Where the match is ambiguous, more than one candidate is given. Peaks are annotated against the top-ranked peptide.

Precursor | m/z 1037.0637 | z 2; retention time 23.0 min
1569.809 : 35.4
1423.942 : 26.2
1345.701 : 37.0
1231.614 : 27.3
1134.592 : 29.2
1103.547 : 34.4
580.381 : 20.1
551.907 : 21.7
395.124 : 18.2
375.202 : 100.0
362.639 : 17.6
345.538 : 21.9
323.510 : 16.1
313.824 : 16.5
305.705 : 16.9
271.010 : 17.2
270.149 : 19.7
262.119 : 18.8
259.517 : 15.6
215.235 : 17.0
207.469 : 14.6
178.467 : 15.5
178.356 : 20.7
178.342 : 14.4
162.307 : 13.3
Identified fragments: 1103.547 = y(10), 1231.614 = y(11) +Q, 262.119 = b(2) +NF, 375.202 = b(3) +L
Leading candidate: NFLLQILQTTFNTHASPK (60%)
Observed mass: 2072.113 Da

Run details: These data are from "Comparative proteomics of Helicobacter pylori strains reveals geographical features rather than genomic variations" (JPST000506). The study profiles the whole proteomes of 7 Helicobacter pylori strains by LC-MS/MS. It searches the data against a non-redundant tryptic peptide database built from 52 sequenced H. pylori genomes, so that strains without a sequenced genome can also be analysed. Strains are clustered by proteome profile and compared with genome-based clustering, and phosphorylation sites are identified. Experimental condition: organism: Helicobacter pylori. Proteins were subjected to digestion with trypsin.